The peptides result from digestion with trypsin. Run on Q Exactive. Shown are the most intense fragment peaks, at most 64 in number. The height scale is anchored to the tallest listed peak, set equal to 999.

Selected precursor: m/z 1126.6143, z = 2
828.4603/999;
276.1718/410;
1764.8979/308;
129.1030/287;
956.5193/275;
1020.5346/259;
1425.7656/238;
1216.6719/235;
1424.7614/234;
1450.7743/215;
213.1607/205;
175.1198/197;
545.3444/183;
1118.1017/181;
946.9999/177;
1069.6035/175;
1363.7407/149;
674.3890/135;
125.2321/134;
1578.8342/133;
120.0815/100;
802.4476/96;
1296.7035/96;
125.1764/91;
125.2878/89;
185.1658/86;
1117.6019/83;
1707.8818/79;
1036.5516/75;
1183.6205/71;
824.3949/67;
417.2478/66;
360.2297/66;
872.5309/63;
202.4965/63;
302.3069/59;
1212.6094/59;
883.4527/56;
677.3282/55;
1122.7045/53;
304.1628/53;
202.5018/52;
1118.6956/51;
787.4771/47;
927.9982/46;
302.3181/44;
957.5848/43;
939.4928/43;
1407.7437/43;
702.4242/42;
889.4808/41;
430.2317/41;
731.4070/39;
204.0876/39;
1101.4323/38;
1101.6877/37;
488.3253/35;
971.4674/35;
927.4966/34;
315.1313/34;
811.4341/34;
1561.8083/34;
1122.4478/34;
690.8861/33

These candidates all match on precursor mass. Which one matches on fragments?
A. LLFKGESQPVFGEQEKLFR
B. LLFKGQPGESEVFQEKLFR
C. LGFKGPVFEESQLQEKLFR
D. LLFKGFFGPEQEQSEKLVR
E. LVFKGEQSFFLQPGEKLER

E, which is LVFKGEQSFFLQPGEKLER.

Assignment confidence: 0.99
Matched peaks:
y1	175.1198
y2	304.1628
y3	417.2478
y6	731.4070
y7	828.4603
y8	956.5193
y9	1069.6035
y10	1216.6719
y11	1363.7407
y12	1450.7743
y15	1764.8979
y16²⁺	946.9999
y17²⁺	1020.5346
b2	213.1607
b3	360.2297
b4	488.3253
b5	545.3444
b6	674.3890
b7	802.4476
b8	889.4808
b9	1036.5516
b10	1183.6205
b11	1296.7035
b12	1424.7614
b14	1578.8342
b15	1707.8818
y7-NH3	811.4341
y8-NH3	939.4928
b12-NH3	1407.7437
b14-NH3	1561.8083
a2	185.1658
precursor-H2O²⁺	1117.6019
precursor-NH3²⁺	1118.1017
internal FK	276.1718
internal GEQ	315.1313
immonium F	120.0815
b12 iso1	1425.7656